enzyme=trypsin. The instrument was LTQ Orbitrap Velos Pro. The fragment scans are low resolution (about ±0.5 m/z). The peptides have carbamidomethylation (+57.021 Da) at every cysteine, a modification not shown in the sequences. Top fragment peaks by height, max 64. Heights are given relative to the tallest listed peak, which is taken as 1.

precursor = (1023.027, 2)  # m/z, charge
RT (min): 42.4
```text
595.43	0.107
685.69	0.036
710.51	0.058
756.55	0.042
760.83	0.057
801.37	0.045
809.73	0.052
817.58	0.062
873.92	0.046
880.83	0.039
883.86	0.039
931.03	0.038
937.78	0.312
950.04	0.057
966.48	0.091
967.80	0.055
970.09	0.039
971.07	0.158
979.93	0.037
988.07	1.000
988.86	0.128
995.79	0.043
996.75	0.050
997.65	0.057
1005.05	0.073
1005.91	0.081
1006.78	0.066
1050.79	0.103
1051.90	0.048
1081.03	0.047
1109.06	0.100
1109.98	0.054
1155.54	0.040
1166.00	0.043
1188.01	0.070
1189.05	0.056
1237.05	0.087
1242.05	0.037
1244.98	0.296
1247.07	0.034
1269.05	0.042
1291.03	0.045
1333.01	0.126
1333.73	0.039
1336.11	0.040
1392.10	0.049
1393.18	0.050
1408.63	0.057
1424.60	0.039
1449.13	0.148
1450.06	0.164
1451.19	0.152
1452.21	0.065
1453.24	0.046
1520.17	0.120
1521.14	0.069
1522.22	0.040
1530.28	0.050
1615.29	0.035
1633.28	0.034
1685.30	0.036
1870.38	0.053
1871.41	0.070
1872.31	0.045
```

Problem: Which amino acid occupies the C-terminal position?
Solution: The residue is arginine (R).

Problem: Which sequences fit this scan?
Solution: DALLLAGFGHLGAVDYAADR [confident, 99%]

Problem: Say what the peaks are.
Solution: {"y5": 595.43, "y6": 710.51, "y15^2+": 760.83, "y7": 809.73, "y17^2+": 873.92, "y8": 880.83, "y9": 937.78, "b10": 995.79, "y10": 1050.79, "y10 isotope": 1051.90, "a11": 1081.03, "b11": 1109.06, "b11 isotope": 1109.98, "b12": 1166.00, "y11": 1188.01, "y11 isotope": 1189.05, "b13": 1237.05, "y12": 1244.98, "b14": 1336.11, "y13": 1392.10, "y13 isotope": 1393.18, "y14": 1449.13, "y14 isotope": 1450.06, "y15": 1520.17, "y15 isotope": 1521.14, "y16-18": 1615.29, "y16": 1633.28, "b17": 1685.30, "b19": 1871.41, "b19 isotope": 1872.31}